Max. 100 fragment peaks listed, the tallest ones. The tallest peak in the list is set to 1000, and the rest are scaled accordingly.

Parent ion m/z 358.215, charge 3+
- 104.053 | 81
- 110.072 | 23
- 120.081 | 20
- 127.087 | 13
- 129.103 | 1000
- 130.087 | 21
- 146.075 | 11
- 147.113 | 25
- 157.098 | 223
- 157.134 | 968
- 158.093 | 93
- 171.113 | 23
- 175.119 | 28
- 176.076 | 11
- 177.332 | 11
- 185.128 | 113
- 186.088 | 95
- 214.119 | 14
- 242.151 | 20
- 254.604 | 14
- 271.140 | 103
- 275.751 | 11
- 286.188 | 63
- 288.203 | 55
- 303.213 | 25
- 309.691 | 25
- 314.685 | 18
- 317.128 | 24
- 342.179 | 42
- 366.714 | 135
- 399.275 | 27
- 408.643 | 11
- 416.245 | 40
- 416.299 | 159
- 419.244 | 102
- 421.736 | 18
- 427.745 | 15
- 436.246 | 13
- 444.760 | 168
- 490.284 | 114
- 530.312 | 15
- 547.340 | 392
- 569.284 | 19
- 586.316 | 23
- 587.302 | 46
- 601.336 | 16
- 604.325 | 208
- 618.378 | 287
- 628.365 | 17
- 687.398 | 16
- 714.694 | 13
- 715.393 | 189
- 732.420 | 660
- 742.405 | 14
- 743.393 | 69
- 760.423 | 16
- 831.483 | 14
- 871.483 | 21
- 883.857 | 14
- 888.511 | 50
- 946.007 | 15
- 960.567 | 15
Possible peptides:
- ALGVNAMLRK (prob. 0.99)
PTMs: none
Molecular formula: C46H85N15O12S
Backbone bonds with an ion: 8 of 9
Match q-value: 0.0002
Protein's organism: Homo sapiens
Neutral mass: 1071.623 Da
Stretches of unproven order: A1-L2
Annotation: 104.053 Imm-M, 129.103 y1-H2O, 130.087 y1-NH3, 147.113 y1, 157.098 internal-GV, 157.134 a2, 158.093 internal-NA-CO, 171.113 internal-LG, 185.128 b2, 186.088 internal-NA, 214.119 internal-VN, 242.151 b3, 271.140 internal-GVN, 286.188 y2-NH3, 303.213 y2, 309.691 y5 2+, 317.128 internal-NAM, 342.179 internal-GVNA, 366.714 y6 2+, 399.275 y3-NH3, 416.245 y7 2+, 416.299 y3, 436.246 y8-NH3 2+, 444.760 y8 2+, 530.312 y4-NH3, 547.340 y4, 618.378 y5, 715.393 y6-NH3, 732.420 y6, 831.483 y7, 871.483 y8-NH3, 888.511 y8

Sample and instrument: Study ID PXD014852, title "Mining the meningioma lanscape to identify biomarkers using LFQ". The sample was prepared from Homo sapiens. Experimental condition: material: brain tumor tissue; clinical group: meningioma. The protease used was trypsin. Instrument used: Q Exactive. Fragmentation used: HCD.